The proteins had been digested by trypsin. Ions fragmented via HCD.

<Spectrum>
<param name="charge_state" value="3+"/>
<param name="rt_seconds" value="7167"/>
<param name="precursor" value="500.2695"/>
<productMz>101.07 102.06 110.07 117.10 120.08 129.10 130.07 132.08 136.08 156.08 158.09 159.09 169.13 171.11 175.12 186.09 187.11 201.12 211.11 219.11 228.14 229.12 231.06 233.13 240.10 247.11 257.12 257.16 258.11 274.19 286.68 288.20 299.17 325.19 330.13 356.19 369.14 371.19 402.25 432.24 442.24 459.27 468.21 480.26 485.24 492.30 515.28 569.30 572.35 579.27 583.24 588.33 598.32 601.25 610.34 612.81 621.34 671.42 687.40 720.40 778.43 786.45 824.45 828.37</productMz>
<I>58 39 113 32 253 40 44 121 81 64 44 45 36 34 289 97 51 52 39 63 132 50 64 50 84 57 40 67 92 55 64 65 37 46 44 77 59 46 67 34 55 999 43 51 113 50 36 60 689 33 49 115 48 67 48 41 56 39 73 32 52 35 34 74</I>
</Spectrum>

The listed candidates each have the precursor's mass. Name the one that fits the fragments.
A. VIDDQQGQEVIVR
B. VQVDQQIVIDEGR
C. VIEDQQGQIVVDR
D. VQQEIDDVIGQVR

Choose D, VQQEIDDVIGQVR.

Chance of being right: 99%
Annotated peaks: 101.07 is imm. Q, 102.06 is imm. E, 158.09 is y1-NH3, 171.11 is internal IG, 175.12 is y1, 186.09 is internal GQ, 201.12 is internal ID-CO, 211.11 is b2-NH3, 228.14 is b2, 229.12 is internal ID, 231.06 is internal DD, 240.10 is internal QE-H2O, 257.12 is internal QQ, 257.16 is y2-NH3, 258.11 is internal QE, 274.19 is y2, 286.68 is y5²⁺, 299.17 is internal IGQ, 330.13 is internal DDV, 356.19 is b3, 371.19 is internal QEI, 402.25 is y3, 442.24 is y4-NH3, 459.27 is y4, 468.21 is b4-NH3, 485.24 is b4, 572.35 is y5, 598.32 is b5, 671.42 is y6, 786.45 is y7, 828.37 is b7